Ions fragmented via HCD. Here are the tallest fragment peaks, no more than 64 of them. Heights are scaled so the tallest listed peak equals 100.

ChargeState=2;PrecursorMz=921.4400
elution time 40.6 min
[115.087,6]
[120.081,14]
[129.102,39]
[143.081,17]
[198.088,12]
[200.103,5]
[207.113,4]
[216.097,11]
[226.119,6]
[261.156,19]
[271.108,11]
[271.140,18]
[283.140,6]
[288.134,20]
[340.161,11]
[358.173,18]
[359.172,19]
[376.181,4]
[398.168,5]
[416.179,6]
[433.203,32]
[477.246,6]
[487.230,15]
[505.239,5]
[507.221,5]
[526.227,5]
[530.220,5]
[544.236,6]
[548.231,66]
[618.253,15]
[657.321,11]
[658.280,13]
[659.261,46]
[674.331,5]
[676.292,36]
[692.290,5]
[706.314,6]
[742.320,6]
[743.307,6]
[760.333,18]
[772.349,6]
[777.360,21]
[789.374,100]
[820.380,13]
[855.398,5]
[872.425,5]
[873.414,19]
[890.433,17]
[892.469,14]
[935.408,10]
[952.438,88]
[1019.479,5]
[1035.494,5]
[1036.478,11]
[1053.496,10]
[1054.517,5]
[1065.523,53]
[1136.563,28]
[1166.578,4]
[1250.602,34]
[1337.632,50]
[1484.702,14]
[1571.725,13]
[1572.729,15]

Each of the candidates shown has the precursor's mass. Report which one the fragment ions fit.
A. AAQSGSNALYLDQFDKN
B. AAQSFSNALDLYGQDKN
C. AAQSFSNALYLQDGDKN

Final answer: C, AAQSFSNALYLQDGDKN. b and y ions with a match: 8 for A, 17 for B and 23 for C.

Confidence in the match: 0.99
Peak labels: a2 115.087, imm(F) 120.081, b2 143.081, int QS-H2O 198.088, int AQ 200.103, int QS 216.097, y2 261.156, b3 271.140, b4-H2O 340.161, b4 358.173, y3 376.181, y4-NH3 416.179, y4 433.203, a5 477.246, b5-H2O 487.230, b5 505.239, y5-H2O 530.220, y5 548.231, y6-H2O 658.280, y6-NH3 659.261, y6 676.292, b7 706.314, b8-NH3 760.333, y7-NH3 772.349, b8 777.360, y7 789.374, b16^2 855.398, b9-H2O 872.425, b9-NH3 873.414, b9 890.433, y8-NH3 935.408, y8 952.438, b10-H2O 1035.494, b10-NH3 1036.478, b10 1053.496, y9 1065.523, y10 1136.563, b11 1166.578, y11 1250.602, y12 1337.632, y13 1484.702, y14 1571.725, y14 13C 1572.729